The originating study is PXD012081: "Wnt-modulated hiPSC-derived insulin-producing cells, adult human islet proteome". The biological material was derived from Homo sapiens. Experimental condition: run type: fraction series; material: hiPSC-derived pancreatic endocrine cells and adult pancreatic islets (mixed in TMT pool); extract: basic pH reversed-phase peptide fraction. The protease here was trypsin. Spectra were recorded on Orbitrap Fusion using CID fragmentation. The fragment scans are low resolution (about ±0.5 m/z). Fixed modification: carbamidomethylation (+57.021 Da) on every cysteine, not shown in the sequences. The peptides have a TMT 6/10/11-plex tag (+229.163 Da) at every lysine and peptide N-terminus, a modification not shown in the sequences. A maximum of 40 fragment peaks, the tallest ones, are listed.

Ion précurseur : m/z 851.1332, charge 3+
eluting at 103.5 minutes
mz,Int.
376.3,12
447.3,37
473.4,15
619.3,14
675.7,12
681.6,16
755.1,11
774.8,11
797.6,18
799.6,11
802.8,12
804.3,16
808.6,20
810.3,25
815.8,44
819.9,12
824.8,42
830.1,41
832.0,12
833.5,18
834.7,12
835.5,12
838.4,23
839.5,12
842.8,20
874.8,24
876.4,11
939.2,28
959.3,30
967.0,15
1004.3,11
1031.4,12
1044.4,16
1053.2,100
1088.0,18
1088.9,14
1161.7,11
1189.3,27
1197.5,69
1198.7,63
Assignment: FIEQEANEKAEEIDAK
Assignment confidence: 99%
Calculated mass: 2550.3786 Da
Precursor mass error: -0.3 ppm
Explained intensity: 42%
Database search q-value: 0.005
Cleavage: one end was not made by the enzyme
Residues the ladder does not order: Q4-E5, N7-E8, I13-D14
Peak labels:
mz,ion
376.3,y1
447.3,y2
619.3,b3
681.6,y8²⁺
774.8,b9²⁺
802.8,y10²⁺
804.3,y5
810.3,b10²⁺
838.4,y11²⁺
874.8,b11²⁺
876.4,b5
939.2,b12²⁺
967.0,y13²⁺
1004.3,y7
1031.4,y14²⁺
1053.2,b14²⁺
1088.0,y15²⁺